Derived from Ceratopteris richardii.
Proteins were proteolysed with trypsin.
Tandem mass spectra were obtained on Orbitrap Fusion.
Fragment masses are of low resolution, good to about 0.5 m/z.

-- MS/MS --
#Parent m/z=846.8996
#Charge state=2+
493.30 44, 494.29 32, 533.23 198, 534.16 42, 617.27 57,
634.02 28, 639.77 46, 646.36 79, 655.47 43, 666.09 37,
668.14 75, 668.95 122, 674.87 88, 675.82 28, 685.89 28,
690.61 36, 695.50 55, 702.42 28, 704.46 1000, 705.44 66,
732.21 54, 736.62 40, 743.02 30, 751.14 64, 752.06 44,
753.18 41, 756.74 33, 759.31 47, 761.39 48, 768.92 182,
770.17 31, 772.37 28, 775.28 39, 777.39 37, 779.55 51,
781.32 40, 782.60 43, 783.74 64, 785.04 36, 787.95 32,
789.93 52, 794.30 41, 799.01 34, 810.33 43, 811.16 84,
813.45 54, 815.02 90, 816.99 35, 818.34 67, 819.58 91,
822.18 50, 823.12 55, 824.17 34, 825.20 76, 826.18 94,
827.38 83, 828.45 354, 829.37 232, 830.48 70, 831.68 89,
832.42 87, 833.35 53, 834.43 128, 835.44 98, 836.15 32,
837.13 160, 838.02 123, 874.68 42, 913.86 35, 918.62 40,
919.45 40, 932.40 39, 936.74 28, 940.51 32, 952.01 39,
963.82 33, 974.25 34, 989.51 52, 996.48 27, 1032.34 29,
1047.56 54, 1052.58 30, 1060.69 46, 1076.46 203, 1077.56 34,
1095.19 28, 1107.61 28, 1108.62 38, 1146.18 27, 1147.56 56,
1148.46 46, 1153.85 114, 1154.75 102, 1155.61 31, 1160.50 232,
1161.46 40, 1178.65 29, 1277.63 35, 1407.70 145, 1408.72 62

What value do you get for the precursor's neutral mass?
1691.785 Da, calculated as (m/z − 1.00728) × 2.

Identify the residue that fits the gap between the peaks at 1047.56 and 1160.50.
The gap equals 112.94 and corresponds to leucine or isoleucine (L/I), which has a residue mass of 113.08.

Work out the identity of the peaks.
533.23 [y5]; 646.36 [y6]; 761.39 [y7]; 989.51 [y9]; 1076.46 [y10]; 1147.56 [y11]; 1407.70 [y13]; 768.92 [y14²⁺]; 617.27 [b6]; 819.58 [b8]; 932.40 [b9]; 1047.56 [b10]; 1160.50 [b11]; 704.46 [b7 or y13²⁺]; 534.16 [y5 13C]; 1077.56 [y10 13C]; 1148.46 [y11 13C]; 1161.46 [b11 13C]; 1408.72 [y13 13C]

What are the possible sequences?
GVEPYASDLDLPSSDK, 0.99

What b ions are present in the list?
b6, b8, b9, b10 and b11.

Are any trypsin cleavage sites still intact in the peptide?
No site was missed.

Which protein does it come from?
Uncharacterized protein (KP509_30G016000, A0A8T2R037), residues 194 to 209.

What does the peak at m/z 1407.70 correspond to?
The ion y13 accounts for m/z 1407.70: the last 13 residues (PYASDLDLPSSDK), charge 1+.